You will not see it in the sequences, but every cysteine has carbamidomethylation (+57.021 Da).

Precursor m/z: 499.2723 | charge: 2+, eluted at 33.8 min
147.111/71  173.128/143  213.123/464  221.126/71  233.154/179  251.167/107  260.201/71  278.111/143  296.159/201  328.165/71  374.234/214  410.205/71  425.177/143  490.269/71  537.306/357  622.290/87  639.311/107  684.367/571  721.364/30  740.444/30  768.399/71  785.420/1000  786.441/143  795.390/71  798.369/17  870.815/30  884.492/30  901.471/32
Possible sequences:
1. (+42.01)-AVTFYNLK (firm)
Molecular formula: C48H72N10O13 | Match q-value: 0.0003 | From protein: Elongation factor 1-delta 2-like (LOC101498149, A0A3Q7K7C6) | Residues: 2-9 | Organism: Cicer arietinum | Neutral mass: 996.530 Da
Fragment annotation: 147.111 [y1] | 260.201 [y2] | 374.234 [y3] | 537.306 [y4] | 684.367 [y5] | 785.420 [y6] | 884.492 [y7] | 213.123 [b2] | 768.399 [y6-17] | 296.159 [b3-18] | 490.269 [p-18^2]

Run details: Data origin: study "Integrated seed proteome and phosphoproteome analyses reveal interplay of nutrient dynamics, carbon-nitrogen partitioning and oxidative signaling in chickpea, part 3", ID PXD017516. Material from Cicer arietinum was analysed. Protease used: trypsin. Analysis was carried out on TripleTOF 6600.